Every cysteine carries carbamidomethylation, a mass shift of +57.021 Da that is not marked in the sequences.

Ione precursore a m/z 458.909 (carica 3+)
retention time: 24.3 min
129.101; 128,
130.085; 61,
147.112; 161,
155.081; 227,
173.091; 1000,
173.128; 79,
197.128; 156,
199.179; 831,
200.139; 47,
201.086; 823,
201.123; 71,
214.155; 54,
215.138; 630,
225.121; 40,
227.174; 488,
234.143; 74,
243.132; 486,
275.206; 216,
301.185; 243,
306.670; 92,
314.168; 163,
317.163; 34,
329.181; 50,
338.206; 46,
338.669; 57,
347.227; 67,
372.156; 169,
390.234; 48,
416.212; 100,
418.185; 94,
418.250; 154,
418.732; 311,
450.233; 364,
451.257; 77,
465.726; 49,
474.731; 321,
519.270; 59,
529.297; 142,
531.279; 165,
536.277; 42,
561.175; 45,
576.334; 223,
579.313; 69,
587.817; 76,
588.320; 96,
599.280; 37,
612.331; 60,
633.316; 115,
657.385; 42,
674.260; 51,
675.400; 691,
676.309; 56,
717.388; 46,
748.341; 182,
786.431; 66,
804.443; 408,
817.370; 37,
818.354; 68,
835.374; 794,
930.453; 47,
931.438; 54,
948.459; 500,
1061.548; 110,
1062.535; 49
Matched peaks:
147.112 → y1
275.206 → y2
390.234 → y3
519.270 → y4
633.316 → y5
317.163 → y5++
748.341 → y6
835.374 → y7
418.185 → y7++
948.459 → y8
474.731 → y8++
1061.548 → y9
531.279 → y9++
587.817 → y10++
201.086 → b2
314.168 → b3
129.101 → y1-H2O
130.085 → y1-NH3
817.370 → y7-H2O
818.354 → y7-NH3
930.453 → y8-H2O
931.438 → y8-NH3
465.726 → y8-H2O++
173.091 → a2
173.128 → internal LS-CO
199.179 → internal LL-CO
201.123 → internal LS
215.138 → internal EL-CO
225.121 → internal EL-H2O
227.174 → internal LL
243.132 → internal EL
588.320 → y10++ isotope
Peptide candidates:
1) AELLLSDNEDKK	0.99
Modifications: none
Formula: C58H99N15O23
Calculated monoisotopic mass: 1373.7038 Da
Share of listed intensity explained: 65%
Observed mass: 1373.705 Da
Residues the ladder does not order: A1-E2

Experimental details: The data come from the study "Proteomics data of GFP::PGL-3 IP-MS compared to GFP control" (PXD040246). The sample was taken from Caenorhabditis elegans. Recorded for this sample: material: embryos; treatment: heat stress (26 °C); extract: GFP-Trap immunoprecipitation. The peptides come from proteins digested with trypsin. Acquisition details: instrument Orbitrap Exploris 480, fragmentation HCD.